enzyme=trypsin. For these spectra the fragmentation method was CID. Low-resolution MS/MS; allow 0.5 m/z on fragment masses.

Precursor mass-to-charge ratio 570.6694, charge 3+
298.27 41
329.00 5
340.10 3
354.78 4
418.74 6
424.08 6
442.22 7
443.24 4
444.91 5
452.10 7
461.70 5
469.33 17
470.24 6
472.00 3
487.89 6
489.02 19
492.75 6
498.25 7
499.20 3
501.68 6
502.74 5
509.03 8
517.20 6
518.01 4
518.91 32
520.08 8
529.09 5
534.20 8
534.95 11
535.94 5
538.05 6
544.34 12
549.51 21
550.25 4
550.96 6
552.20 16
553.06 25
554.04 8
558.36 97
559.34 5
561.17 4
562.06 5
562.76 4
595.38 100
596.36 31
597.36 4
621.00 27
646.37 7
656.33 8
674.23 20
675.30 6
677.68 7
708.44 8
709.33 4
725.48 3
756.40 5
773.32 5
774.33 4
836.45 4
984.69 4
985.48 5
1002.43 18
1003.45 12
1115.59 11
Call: ENILGFVTQLPPLLR (firm, 99%)
PTMs: none | Molecular formula: C80H132N20O21 | Monoisotopic mass: 1708.9876 Da | Backbone bonds with an ion: 7 of 14
Fragment assignments:
298.27  y5++
340.10  b3-NH3+
418.74  y7++
469.33  y8++
498.25  y4+
518.91  y9++
549.51  b10-H2O++
558.36  b10++
595.38  y5+
596.36  y5+ 13C
621.00  y11++
656.33  b6-H2O+
674.23  b6+
675.30  b6+ 13C
708.44  y6+
709.33  y6+ 13C
756.40  b7-NH3+
773.32  b7+
836.45  y7+
985.48  b9-NH3+
1002.43  b9+
1003.45  b9+ 13C
1115.59  b10+